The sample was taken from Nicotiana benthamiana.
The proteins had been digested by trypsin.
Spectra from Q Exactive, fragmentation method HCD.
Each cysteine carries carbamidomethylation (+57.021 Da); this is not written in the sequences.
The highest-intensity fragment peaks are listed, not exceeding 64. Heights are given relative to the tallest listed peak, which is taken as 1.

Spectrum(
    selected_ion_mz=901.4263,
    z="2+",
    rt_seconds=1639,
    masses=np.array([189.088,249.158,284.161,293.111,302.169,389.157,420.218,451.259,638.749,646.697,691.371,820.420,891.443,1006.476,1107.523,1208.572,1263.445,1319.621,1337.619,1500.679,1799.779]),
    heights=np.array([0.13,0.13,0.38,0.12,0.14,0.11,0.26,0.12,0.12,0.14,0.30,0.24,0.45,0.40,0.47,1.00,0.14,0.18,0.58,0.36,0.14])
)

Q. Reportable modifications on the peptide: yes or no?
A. No modification to report.

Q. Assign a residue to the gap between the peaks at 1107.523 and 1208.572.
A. Delta = 101.049; match: threonine (T) (residue mass 101.048).

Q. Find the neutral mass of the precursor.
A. 1800.838 Da, from (m/z − 1.00728) × 2.

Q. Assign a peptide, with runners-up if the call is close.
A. TSLYETTDAESAITGSR (0.99)

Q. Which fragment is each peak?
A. b2 at 189.088; b3-H2O at 284.161; int(YE) at 293.111; b3 at 302.169; y4 at 420.218; y7 at 691.371; y8 at 820.420; y9 at 891.443; y10 at 1006.476; y11 at 1107.523; y12 at 1208.572; y13 at 1337.619; y14 at 1500.679

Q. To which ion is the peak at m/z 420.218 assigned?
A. m/z 420.218, ion y4, the last 4 residues (TGSR), charge 1+.

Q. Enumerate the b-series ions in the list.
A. b2 and b3.

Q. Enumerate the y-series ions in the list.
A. y4, y7, y8, y9, y10, y11, y12, y13 and y14.

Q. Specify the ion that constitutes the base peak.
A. Ion: y12. m/z: 1208.572. Corresponds to the last 12 residues (TTDAESAITGSR), charge 1+.